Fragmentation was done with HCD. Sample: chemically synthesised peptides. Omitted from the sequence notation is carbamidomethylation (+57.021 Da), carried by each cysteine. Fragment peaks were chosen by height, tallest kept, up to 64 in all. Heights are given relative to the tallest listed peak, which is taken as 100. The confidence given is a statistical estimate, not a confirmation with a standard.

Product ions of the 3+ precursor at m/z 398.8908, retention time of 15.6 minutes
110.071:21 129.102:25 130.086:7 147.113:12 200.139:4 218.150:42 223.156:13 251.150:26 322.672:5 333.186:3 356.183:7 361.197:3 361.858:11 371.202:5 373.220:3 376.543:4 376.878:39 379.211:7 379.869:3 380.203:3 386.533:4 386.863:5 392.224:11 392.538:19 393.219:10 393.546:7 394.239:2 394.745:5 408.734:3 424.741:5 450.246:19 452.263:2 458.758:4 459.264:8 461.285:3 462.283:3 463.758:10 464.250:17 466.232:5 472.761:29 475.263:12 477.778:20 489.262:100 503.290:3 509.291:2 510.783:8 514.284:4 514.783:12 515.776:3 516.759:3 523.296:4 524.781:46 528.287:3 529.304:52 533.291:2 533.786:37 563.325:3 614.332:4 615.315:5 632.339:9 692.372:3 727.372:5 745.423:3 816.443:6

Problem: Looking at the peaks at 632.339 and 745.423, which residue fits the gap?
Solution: The residue matching the gap of 113.084 is leucine or isoleucine (L/I), residue mass 113.084.

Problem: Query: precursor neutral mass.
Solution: 1193.651 Da, calculated as (m/z − 1.00728) × 3.

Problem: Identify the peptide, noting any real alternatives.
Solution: HLQALEREAK, confident

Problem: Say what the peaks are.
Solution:
Imm-H: 110.071
y1-H2O: 129.102
y1-NH3: 130.086
y1: 147.113
y2-H2O: 200.139
y2: 218.150
a2: 223.156
b2: 251.150
b3-H2O: 361.197
b3: 379.211
precursor-NH3+++: 393.219
y7++: 408.734
b7++: 424.741
b4: 450.246
y8-H2O++: 463.758
y8-NH3++: 464.250
y8++: 472.761
b8++: 489.262
y4: 503.290
b9-H2O++: 515.776
b9++: 524.781
y9++: 529.304
b5: 563.325
y5-H2O: 614.332
y5-NH3: 615.315
y5: 632.339
b6: 692.372
y6: 745.423

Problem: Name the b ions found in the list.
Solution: b2, b3, b4, b5, b6, b7, b8 and b9.

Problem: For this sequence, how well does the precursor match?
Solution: Theory gives m/z 398.8912; the error is then -0.9 ppm.

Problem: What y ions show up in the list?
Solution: y1, y2, y4, y5, y6, y7, y8 and y9.